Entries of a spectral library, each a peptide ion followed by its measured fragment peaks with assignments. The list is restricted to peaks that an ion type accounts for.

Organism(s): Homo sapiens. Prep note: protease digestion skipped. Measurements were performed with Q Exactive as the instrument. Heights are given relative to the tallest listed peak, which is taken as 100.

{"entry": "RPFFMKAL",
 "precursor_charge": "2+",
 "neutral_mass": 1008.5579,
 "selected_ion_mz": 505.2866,
 "peaks": [[120.081, 12, "imm(F)"], [132.102, 16, "y1"], [203.139, 18, "y2"], [254.159, 3, "b2"], [260.142, 3, "internal-MK"], [331.233, 7, "y3"], [401.229, 7, "b3"], [520.303, 6, "a4"], [548.298, 29, "b4"], [651.342, 46, "a5"], [661.328, 3, "b5-H2O"], [679.338, 100, "b5"], [722.365, 3, "internal-PFFMKA"], [789.417, 4, "b6-H2O"], [790.406, 9, "b6-NH3"], [807.434, 85, "b6"], [850.469, 14, "a7"], [860.458, 70, "b7-H2O"], [878.472, 93, "b7"]]}
Match confidence: high, 99%

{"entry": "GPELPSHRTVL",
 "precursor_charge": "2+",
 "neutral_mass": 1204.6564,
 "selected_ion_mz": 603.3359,
 "peaks": [[155.081, 7, "b2"], [243.134, 3, "internal-EL"], [256.130, 2, "a3"], [266.114, 2, "b3-H2O"], [284.124, 29, "b3"], [369.213, 8, "a4"], [397.208, 5, "b4"], [478.251, 1, "internal-PSHR"], [488.322, 1, "y4"], [625.377, 2, "y5"], [678.364, 2, "internal-PSHRTV"], [712.407, 4, "y6"], [791.455, 2, "y7-H2O"], [792.443, 2, "y7-NH3"], [809.460, 100, "y7"], [922.544, 17, "y8"], [1033.584, 2, "y9-H2O"], [1046.577, 4, "a10"], [1051.590, 6, "y9"], [1056.566, 2, "b10-H2O"], [1074.568, 6, "b10"], [1148.635, 2, "y10"], [1205.660, 58, "precursor"]]}
Match confidence: high, 99%

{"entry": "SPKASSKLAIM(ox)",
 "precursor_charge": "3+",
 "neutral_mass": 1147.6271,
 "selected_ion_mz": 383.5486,
 "peaks": [[157.097, 25, "b3^2"], [166.053, 100, "y1"], [185.092, 13, "b2"], [215.139, 18, "y2-CH4SO"], [279.137, 9, "y2"], [286.176, 12, "y3-CH4SO"], [313.190, 10, "b3"], [399.259, 18, "y4-CH4SO"], [471.255, 11, "b5"], [558.297, 11, "b6"], [686.382, 13, "b7"], [781.448, 46, "b8-H2O"], [799.475, 10, "b8"], [842.511, 55, "a9"], [870.506, 87, "b9"], [900.547, 50, "y9-CH4SO"], [955.594, 77, "a10"], [983.596, 29, "b10"]]}
Match confidence: high, 99%